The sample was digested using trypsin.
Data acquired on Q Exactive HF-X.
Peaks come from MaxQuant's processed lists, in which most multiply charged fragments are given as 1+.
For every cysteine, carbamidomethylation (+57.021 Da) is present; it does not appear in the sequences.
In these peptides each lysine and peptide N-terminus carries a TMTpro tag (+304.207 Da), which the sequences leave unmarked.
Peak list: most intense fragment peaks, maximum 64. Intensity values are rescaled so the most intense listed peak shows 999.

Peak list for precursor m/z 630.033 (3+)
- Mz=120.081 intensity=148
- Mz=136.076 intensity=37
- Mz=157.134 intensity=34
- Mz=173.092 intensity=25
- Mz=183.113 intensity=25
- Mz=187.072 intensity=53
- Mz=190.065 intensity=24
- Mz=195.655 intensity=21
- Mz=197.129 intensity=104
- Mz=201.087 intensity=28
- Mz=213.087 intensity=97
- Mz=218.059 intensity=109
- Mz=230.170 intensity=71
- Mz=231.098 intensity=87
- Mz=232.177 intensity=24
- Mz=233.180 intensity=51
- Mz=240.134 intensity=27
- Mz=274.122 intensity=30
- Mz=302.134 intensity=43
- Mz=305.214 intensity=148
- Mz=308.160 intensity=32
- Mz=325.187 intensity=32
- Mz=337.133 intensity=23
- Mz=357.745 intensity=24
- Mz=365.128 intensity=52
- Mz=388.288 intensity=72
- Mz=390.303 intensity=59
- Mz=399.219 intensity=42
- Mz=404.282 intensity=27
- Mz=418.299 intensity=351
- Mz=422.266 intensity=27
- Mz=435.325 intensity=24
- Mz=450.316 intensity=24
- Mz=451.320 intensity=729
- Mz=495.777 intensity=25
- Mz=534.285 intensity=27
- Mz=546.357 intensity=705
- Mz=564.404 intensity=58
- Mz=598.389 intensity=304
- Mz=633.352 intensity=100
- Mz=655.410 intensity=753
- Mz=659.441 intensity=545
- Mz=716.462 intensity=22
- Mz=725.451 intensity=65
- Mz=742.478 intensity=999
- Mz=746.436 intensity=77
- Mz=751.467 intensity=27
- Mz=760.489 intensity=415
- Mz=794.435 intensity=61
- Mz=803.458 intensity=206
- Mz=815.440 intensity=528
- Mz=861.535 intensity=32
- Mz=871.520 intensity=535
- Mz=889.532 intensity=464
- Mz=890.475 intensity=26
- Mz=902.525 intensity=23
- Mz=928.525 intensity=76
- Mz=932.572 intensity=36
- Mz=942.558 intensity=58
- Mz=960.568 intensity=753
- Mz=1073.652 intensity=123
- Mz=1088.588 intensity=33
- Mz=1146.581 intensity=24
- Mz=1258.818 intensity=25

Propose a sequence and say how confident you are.
IQLTEALCGFK (high)

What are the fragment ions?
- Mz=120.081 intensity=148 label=immonium F
- Mz=136.076 intensity=37 label=unknown
- Mz=157.134 intensity=34 label=unknown
- Mz=173.092 intensity=25 label=int(EA-CO)
- Mz=183.113 intensity=25 label=unknown
- Mz=187.072 intensity=53 label=unknown
- Mz=190.065 intensity=24 label=int(CG-CO)
- Mz=195.655 intensity=21 label=unknown
- Mz=197.129 intensity=104 label=unknown
- Mz=201.087 intensity=28 label=int(EA)
- Mz=213.087 intensity=97 label=int(TE-H2O)
- Mz=218.059 intensity=109 label=int(CG)
- Mz=230.170 intensity=71 label=unknown
- Mz=231.098 intensity=87 label=int(TE)
- Mz=232.177 intensity=24 label=unknown
- Mz=233.180 intensity=51 label=unknown
- Mz=240.134 intensity=27 label=unknown
- Mz=274.122 intensity=30 label=int(LC)
- Mz=302.134 intensity=43 label=int(TEA)
- Mz=305.214 intensity=148 label=cleaved tag
- Mz=308.160 intensity=32 label=unknown
- Mz=325.187 intensity=32 label=unknown
- Mz=337.133 intensity=23 label=unknown
- Mz=357.745 intensity=24 label=unknown
- Mz=365.128 intensity=52 label=int(CGF)
- Mz=388.288 intensity=72 label=unknown
- Mz=390.303 intensity=59 label=a1+
- Mz=399.219 intensity=42 label=unknown
- Mz=404.282 intensity=27 label=unknown
- Mz=418.299 intensity=351 label=b1+
- Mz=422.266 intensity=27 label=unknown
- Mz=435.325 intensity=24 label=unknown
- Mz=450.316 intensity=24 label=unknown
- Mz=451.320 intensity=729 label=y1+
- Mz=495.777 intensity=25 label=unknown
- Mz=534.285 intensity=27 label=unknown
- Mz=546.357 intensity=705 label=b2+
- Mz=564.404 intensity=58 label=unknown
- Mz=598.389 intensity=304 label=y2+
- Mz=633.352 intensity=100 label=unknown
- Mz=655.410 intensity=753 label=y3+
- Mz=659.441 intensity=545 label=b3+
- Mz=716.462 intensity=22 label=unknown
- Mz=725.451 intensity=65 label=unknown
- Mz=742.478 intensity=999 label=b4-H2O+
- Mz=746.436 intensity=77 label=unknown
- Mz=751.467 intensity=27 label=unknown
- Mz=760.489 intensity=415 label=b4+
- Mz=794.435 intensity=61 label=unknown
- Mz=803.458 intensity=206 label=unknown
- Mz=815.440 intensity=528 label=y4+
- Mz=861.535 intensity=32 label=a5+
- Mz=871.520 intensity=535 label=b5-H2O+
- Mz=889.532 intensity=464 label=b5+
- Mz=890.475 intensity=26 label=unknown
- Mz=902.525 intensity=23 label=unknown
- Mz=928.525 intensity=76 label=y5+
- Mz=932.572 intensity=36 label=a6+
- Mz=942.558 intensity=58 label=b6-H2O+
- Mz=960.568 intensity=753 label=b6+
- Mz=1073.652 intensity=123 label=b7+
- Mz=1088.588 intensity=33 label=unknown
- Mz=1146.581 intensity=24 label=unknown
- Mz=1258.818 intensity=25 label=unknown